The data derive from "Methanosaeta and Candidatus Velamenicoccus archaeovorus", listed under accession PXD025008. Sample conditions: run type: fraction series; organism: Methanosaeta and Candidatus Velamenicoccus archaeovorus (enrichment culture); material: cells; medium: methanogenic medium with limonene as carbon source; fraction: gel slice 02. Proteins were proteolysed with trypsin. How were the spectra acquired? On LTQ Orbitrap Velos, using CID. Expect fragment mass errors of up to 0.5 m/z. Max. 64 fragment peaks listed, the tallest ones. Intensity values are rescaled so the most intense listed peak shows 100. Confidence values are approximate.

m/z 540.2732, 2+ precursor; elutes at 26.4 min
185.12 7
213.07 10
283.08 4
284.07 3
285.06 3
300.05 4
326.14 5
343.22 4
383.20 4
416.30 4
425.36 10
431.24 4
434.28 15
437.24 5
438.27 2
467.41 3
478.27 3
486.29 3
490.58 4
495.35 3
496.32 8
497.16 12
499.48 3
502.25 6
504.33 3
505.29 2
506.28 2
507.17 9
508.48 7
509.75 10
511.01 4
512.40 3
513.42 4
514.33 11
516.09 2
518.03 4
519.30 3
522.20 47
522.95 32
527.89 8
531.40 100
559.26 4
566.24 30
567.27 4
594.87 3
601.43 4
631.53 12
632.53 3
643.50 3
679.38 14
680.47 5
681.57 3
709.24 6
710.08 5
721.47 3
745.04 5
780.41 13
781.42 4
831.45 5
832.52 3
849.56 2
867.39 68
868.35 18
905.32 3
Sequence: VLSTLEM(ox)DR (secure)
Mods: oxidation on M7
Bonds covered: 5 of 8
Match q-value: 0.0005
Fragment annotation:
  531.40 precursor-H2O^2
  867.39 y7
  566.24 y4
  868.35 y7 isotope
  434.28 y7^2
  679.38 y5
  780.41 y6
  514.33 b5
  213.07 b2
  425.36 y7-H2O^2
  496.32 b5-H2O
  185.12 a2
  437.24 y3
  680.47 y5 isotope
  383.20 b4-H2O
  567.27 y4 isotope
  781.42 y6 isotope
  486.29 a5
  643.50 b6